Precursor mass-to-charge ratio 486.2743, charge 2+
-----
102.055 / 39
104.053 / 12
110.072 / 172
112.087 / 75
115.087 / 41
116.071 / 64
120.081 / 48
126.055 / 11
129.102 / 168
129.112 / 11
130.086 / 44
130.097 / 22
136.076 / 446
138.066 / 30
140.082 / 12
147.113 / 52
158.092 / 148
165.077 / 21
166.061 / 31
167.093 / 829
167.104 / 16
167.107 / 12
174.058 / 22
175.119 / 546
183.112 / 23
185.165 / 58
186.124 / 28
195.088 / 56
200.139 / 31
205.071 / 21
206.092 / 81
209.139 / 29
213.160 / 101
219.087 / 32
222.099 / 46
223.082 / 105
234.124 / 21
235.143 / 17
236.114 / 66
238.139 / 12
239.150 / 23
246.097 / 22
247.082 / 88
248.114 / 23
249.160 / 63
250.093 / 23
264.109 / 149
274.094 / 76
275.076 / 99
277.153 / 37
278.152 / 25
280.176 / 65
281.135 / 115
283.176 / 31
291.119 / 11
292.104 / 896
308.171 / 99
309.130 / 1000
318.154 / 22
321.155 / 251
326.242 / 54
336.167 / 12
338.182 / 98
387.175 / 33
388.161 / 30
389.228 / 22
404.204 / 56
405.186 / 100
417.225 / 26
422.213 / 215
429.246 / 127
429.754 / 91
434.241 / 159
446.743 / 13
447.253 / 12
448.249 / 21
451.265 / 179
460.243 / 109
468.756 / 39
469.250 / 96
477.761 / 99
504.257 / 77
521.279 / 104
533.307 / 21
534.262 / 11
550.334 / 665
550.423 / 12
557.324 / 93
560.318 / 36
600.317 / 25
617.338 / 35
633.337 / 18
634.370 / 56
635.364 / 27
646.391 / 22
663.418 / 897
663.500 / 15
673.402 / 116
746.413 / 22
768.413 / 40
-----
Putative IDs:
1) NH[+57.0215]LVLYR | 70%
2) none of these | 30%
Neutral mass: 970.534 Da
Assigned peaks:
m/z 110.07: imm. H
m/z 112.09: imm. R-NH3
m/z 129.11: imm. R
m/z 136.08: imm. Y
m/z 158.09: y_1-NH3
m/z 175.12: y_1
m/z 185.17: int LV-CO
m/z 213.16: int LV
m/z 249.16: int LY-CO
m/z 277.15: int LY
m/z 280.18: int H[+57.0215]L-CO
m/z 281.14: a_2
m/z 291.12: b_2-H2O
m/z 292.10: b_2-NH3
m/z 308.17: int H[+57.0215]L
m/z 309.13: b_2
m/z 321.16: y_2-NH3
m/z 326.24: int LVL
m/z 338.18: y_2
m/z 404.20: b_3-H2O
m/z 405.19: b_3-NH3
m/z 422.21: b_3
m/z 434.24: y_3-NH3
m/z 451.27: y_3
m/z 477.76: prec-NH3^2
m/z 504.26: b_4-NH3
m/z 521.28: b_4
m/z 533.31: y_4-NH3
m/z 550.33: y_4
m/z 617.34: b_5-NH3
m/z 634.37: b_5
m/z 646.39: y_5-NH3
m/z 663.42: y_5

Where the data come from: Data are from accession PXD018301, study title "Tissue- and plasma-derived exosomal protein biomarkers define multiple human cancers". The study's record names Homo sapiens and Mus musculus. Sample conditions: strain: Pan02 (pancreatic cancer cell line); material: exosomes from cell culture supernatant; extract: sequential ultracentrifugation, tryptic digest. Proteolysis was carried out with trypsin. Fragmentation was carried out by HCD.